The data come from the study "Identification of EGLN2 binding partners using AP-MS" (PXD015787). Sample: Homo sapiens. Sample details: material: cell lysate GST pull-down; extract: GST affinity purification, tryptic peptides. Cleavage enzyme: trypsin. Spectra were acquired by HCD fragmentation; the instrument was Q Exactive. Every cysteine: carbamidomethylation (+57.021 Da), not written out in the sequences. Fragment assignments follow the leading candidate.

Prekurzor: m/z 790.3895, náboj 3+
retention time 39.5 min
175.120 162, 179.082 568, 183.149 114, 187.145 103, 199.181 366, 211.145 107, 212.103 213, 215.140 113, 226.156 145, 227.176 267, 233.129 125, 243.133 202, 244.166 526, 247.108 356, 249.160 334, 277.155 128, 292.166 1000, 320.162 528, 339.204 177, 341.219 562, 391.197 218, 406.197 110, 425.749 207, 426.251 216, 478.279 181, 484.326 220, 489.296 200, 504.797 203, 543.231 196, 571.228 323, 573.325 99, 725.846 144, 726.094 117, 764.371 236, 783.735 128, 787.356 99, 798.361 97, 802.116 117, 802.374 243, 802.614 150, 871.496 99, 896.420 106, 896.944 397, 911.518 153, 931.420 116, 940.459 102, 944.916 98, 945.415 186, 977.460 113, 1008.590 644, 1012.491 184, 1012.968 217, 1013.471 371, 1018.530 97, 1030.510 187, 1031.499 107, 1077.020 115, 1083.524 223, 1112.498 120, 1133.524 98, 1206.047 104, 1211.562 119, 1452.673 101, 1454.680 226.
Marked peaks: 292.166 -> a2, 179.082 -> a1, 341.219 -> y3, 320.162 -> b2, 244.166 -> y2, 896.944 -> y17++, 764.371 -> y8, 1454.680 -> y14, 1083.524 -> y11, 391.197 -> b3, 1012.491 -> y10, 478.279 -> y4, 339.204 -> int. PLQ, 226.156 -> y2-H2O
Peptide matches:
- [+43.0058]-YIAWPLQGWQATFGGGDHPPK | fairly high, 85%
- none of these | very low, 15%
Elemental formula: C112H153N29O29 | Monoisotopic mass: 2368.1389 Da | Bonds covered: 10 of 20 | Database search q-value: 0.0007 | Neutral mass: 2368.147 Da